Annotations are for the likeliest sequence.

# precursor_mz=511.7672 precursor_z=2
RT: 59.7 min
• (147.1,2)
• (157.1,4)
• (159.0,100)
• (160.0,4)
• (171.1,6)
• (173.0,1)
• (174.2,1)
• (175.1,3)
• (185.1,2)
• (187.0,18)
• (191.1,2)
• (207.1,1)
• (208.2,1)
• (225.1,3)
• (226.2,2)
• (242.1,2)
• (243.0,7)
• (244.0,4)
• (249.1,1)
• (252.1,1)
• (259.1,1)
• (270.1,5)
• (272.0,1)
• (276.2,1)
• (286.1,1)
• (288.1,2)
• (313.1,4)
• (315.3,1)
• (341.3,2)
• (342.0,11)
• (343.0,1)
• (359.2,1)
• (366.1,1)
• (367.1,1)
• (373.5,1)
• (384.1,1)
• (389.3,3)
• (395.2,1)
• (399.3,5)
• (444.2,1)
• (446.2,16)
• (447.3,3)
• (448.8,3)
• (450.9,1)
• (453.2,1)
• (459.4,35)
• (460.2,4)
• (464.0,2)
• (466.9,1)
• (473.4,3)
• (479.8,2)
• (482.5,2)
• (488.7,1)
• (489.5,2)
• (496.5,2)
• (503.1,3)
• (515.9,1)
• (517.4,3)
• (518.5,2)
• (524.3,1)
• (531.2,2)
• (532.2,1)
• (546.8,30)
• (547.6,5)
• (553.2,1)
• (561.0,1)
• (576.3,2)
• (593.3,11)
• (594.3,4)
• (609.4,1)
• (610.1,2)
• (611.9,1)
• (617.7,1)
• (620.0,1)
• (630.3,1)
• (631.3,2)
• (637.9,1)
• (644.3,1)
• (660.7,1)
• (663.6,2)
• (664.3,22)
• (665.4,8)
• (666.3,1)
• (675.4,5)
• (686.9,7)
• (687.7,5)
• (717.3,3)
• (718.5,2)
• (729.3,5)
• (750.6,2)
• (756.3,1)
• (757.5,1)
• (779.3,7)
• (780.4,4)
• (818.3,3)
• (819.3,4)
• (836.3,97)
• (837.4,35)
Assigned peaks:
159.0 a2
836.3 y8
837.4 y8 iso1
459.4 y9-H2O^2
664.3 y6
187.0 b2
446.2 y4
342.0 b4-NH3
593.3 y5
665.4 y6 iso1
779.3 y7
729.3 b8-H2O
594.3 y5 iso1
819.3 y8-NH3
780.4 y7 iso1
244.0 b3
157.1 y1-H2O
175.1 y1
447.3 y4 iso1
818.3 y8-H2O
389.3 y3
576.3 y5-NH3
Putative peptide: SVGDAFGLTR
Estimated probability: 0.99
Could also be: none
Bonds covered: 7 of 9
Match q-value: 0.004
Species: Filifactor alocis
Precursor neutral mass: 1021.520 Da
Peptide ends: one end was not made by the enzyme

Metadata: The sample analysed here came from Filifactor alocis. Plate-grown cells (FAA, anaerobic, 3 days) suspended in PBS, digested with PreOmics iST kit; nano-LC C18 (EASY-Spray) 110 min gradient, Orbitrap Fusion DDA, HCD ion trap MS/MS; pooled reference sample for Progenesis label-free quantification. Recorded for this sample: material: cells; medium: fastidious anaerobe agar; time: 3 days; extract: tryptic digest (PreOmics iST). Proteolysis was carried out with trypsin. Which instrument and fragmentation? Orbitrap Fusion and HCD. Fragments were measured at unit resolution, so match them within 0.5 m/z.